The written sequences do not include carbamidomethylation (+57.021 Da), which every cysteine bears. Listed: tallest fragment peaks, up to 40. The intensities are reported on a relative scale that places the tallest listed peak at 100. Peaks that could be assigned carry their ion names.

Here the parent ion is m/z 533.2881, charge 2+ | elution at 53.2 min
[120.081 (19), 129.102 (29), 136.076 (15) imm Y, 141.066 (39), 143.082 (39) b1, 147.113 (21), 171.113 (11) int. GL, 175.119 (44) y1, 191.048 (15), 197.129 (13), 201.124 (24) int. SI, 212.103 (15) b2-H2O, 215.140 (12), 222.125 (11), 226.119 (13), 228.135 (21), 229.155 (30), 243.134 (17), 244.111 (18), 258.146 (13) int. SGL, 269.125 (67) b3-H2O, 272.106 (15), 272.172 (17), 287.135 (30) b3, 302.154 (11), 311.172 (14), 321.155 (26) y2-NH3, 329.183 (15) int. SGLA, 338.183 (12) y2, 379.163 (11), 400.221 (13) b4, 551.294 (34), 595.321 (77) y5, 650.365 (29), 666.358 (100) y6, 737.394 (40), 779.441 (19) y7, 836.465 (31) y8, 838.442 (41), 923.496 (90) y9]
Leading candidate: [Carbamyl]-VSGLAGSIYR
How sure: 99%
Close rivals: none
Mods: carbamylation on the N-terminus | Formula: C46H76N14O15 | Theoretical neutral mass: 1064.5615 Da | Precursor error: +0.2 ppm | Bonds covered: 7 of 9 | Measured neutral mass: 1064.562 Da | Stretches of unproven order: G6-I8

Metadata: Species of origin: Homo sapiens. Recorded for this sample: clinical group: histologically normal; time: adult; material: monocytes; extract: basic reversed-phase peptide fractionation; method: basic reversed-phase fractionation, LTQ Orbitrap Elite; fraction: 27. Protease: trypsin. Fragmented using HCD.